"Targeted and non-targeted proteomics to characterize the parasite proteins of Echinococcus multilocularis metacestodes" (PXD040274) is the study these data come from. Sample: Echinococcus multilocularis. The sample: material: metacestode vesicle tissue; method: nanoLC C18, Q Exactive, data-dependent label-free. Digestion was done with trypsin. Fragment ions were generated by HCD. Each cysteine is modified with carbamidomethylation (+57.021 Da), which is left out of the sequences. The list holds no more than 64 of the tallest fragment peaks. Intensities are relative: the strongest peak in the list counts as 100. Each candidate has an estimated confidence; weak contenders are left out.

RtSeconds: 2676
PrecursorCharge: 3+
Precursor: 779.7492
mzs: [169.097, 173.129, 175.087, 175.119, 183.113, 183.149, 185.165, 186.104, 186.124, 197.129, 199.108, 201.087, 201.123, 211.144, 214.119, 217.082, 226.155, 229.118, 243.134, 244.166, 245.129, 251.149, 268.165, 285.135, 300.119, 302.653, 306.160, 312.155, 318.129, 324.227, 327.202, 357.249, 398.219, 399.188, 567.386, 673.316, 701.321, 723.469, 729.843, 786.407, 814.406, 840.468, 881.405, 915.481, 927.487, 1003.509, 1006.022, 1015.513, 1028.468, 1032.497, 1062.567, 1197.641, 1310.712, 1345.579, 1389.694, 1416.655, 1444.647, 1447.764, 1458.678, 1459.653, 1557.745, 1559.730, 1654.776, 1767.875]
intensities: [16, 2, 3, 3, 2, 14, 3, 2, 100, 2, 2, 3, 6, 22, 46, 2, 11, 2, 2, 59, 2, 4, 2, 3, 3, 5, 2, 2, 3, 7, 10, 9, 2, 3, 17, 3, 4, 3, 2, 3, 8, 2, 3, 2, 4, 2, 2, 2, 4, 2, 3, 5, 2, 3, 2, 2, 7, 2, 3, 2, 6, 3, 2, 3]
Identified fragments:
ion	m/z
y2+ +PK	244.166
y3+ +I	357.249
y5+ +PI	567.386
y7+ +GV	723.469
y11+	1197.641
y12+ +I	1310.712
y18++	1006.022
y19++ +I	1062.567
b2+ +NV	214.119
b3+ +I	327.202
y2-H2O+	226.155
a2+	186.124
IS-CO internal	173.129
IS-H2O internal	183.113
PI-CO internal	183.149
VP internal	197.129
IS internal	201.123
PI internal	211.144
SE internal	217.082
HI internal	251.149
FH internal	285.135
SET-H2O internal	300.119
SET internal	318.129
PII internal	324.227
FHI internal	398.219
Ranked matches:
1) NVISETVFHITEEDGVPIIPK (confidence 90%)
PTMs: none
Theoretical neutral mass: 2336.2264 Da
Matched intensity: 73%
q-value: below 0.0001
Source protein: Filamin (EmuJ_000859700, A0A068YFL8)
Protein positions: 799-819
Taxon: Echinococcus multilocularis
Neutral mass: 2336.226 Da